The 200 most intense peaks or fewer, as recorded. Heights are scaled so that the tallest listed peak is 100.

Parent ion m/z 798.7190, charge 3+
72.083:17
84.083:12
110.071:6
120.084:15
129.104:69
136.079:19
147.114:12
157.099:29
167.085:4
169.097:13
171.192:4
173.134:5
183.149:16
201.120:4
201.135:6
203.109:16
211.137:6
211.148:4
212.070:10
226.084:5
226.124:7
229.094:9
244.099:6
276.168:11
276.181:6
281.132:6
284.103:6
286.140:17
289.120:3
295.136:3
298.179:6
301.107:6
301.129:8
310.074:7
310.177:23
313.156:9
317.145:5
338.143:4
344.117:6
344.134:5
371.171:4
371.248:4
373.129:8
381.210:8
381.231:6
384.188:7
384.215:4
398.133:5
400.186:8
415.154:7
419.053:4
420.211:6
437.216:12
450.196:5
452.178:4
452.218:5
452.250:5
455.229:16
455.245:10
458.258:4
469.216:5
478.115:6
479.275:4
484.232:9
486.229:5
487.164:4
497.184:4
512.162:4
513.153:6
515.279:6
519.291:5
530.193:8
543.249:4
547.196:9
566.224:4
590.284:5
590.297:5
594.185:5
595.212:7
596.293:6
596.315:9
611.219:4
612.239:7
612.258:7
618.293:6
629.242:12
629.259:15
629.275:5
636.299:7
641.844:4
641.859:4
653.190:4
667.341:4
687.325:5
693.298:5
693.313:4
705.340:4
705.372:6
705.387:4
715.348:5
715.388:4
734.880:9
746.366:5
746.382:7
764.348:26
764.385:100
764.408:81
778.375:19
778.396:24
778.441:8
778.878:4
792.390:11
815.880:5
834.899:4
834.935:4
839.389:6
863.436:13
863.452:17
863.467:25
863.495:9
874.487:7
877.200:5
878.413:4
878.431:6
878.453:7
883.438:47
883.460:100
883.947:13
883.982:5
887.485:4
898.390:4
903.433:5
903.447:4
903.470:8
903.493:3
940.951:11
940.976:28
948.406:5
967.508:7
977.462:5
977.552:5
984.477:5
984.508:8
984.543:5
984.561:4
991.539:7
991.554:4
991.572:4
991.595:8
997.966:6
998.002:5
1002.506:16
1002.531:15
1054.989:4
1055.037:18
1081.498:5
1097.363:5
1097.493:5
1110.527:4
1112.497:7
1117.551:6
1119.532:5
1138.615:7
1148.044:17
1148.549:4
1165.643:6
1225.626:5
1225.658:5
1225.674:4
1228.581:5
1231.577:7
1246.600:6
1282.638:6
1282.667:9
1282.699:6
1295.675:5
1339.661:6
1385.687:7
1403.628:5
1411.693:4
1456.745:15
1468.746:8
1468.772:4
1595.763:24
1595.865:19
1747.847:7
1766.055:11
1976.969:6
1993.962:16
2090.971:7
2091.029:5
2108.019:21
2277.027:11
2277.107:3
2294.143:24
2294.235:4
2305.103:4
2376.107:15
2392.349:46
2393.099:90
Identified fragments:
y1 +K	147.114
y2 +Y	310.177
y3 +A	381.210
y4 +A	452.250
y6 +GS	596.315
y7 +A	667.341
y8 +P	764.385
y9 +V	863.467
y10 +K	991.539
y11 +F	1138.615
y12 +S	1225.658
y13 +G	1282.667
y13^2	641.844
y15 +GE	1468.746
y15^2	734.880
y16^2 +S	778.396
y17^2 +L	834.935
y18^2 +P	883.460
y19^2 +D	940.976
y20^2 +N	998.002
y21^2 +N	1055.037
y22^2 +E	1119.532
y23^2 +G	1148.044
b2 +VG	157.099
b3 +E	286.140
b4 +N	400.186
b6 +ND	629.259
b8 +PL	839.389
b11 +SGE	1112.497
b14 +GSF	1403.628
b16^2 +KV	815.880
y8-18	746.382
y20-18	1976.969
y21-18	2091.029
y22-18^2	1110.527
y23-18	2277.107
b6-17	612.239
a2	129.104
internal PLS	298.179
internal PAGSA	384.188
internal PAGSAA	455.229
immonium V	72.083
immonium F	120.084
immonium Y	136.079
y23^2 13C	1148.549
Best hit: VGENNDPLSGEGSFKVPAGSAAYK, firm, 99%
Modifications: none
Formula: C104H160N28O37
Monoisotopic mass: 2393.1499 Da
Matched intensity: 35%
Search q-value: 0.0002
Source protein: Peptidase S8 and S53, subtilisin, kexin, sedolisin (SGL43_05262, A0ABM9H3L1)
Position in protein: 962-985
Organism: Streptomyces globisporus
Neutral mass: 2393.135 Da
Order not fixed by the main ion series: G10-E11, G19-S20

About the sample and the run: Organism: Streptomyces globisporus. Sample details: material: mycelium; setting: rhizosphere isolate of wild medicinal plants; medium: ISP-4 broth; time: 3 days growth; extract: intracellular proteins, tryptic digest. Digestion was done with trypsin. Data were collected on TripleTOF 5600.